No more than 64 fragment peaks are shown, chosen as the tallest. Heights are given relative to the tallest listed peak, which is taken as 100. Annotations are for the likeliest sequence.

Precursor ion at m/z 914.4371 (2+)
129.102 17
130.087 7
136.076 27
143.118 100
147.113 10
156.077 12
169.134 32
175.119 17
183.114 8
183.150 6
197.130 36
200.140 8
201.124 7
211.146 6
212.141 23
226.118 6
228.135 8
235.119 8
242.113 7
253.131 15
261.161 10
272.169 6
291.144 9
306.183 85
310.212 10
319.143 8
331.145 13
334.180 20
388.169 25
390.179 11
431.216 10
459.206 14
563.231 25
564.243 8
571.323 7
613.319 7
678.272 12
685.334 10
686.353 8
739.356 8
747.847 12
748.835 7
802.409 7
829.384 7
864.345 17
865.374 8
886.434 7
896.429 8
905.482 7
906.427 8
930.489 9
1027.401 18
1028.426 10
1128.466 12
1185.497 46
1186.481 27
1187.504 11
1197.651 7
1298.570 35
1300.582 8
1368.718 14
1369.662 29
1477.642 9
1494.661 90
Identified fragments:
mz,ion
136.076,imm. Y
143.118,a1
169.134,int(PV-CO)
175.119,y1
197.130,int(PV)
306.183,a2
310.212,int(PVL)
334.180,b2
563.231,y4
678.272,y5
747.847,y12^2
829.384,y13^2
864.345,y6
1027.401,y7
1128.466,y8
1185.497,y9
1298.570,y10
1477.642,y12-NH3
1494.661,y12
Best candidate: [+57.0215]-IYPVLGTYWDNC[+57.0215]NR
Chance of being right: 0.80

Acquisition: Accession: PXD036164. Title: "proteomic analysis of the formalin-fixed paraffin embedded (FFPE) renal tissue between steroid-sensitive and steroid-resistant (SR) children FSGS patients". Sample origin: Homo sapiens. Experimental condition: material: kidney biopsy, formalin-fixed paraffin-embedded; clinical group: focal segmental glomerulosclerosis (children). Enzymatic digestion was performed using trypsin. Instrument: Q Exactive HF, HCD.